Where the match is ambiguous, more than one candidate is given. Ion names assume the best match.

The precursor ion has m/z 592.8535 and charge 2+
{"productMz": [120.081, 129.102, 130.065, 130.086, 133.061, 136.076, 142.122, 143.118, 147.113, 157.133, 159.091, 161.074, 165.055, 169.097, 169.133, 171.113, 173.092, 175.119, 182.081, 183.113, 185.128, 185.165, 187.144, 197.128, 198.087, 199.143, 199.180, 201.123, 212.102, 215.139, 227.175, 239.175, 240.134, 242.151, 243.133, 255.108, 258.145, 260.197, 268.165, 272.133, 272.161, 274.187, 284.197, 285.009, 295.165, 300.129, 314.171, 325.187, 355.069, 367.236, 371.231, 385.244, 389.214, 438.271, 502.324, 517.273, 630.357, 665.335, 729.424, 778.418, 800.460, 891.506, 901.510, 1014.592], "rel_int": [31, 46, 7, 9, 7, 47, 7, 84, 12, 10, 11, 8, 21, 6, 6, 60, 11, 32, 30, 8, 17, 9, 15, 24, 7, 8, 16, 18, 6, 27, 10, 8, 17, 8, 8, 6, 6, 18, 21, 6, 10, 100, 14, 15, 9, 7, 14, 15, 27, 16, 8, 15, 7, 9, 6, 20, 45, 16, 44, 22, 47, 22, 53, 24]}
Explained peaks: 175.119 [y1 +R], 274.187 [y2 +V], 389.214 [y3 +D], 517.273 [y4 +Q], 630.357 [y5 +L], 729.424 [y6 +V], 800.460 [y7 +A], 901.510 [y8 +T], 1014.592 [y9 +L], 171.113 [b2 +AV], 284.197 [b3 +L], 385.244 [b4 +T], 367.236 [b4-H2O], 438.271 [b5-H2O], 143.118 [a2], 173.092 [internal TA], 187.144 [internal LT-CO], 197.128 [internal LT-H2O], 215.139 [internal LT], 242.151 [internal LQ], 272.161 [internal TAV]
Top candidate: AVLTAVLQDVR
Probability: 0.99
PTMs: none
Monoisotopic mass: 1183.6925 Da
Bonds covered: 9 of 10
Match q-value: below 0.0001
Source protein: 3-ketoacyl-CoA thiolase A, peroxisomal (Acaa1a, Q921H8)
Measured neutral mass: 1183.692 Da
Specificity: one end was not made by the enzyme

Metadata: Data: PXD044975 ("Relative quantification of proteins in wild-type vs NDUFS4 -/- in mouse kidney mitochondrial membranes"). This one is from Mus musculus. Cleavage enzyme: trypsin. Measured on Q Exactive HF (HCD).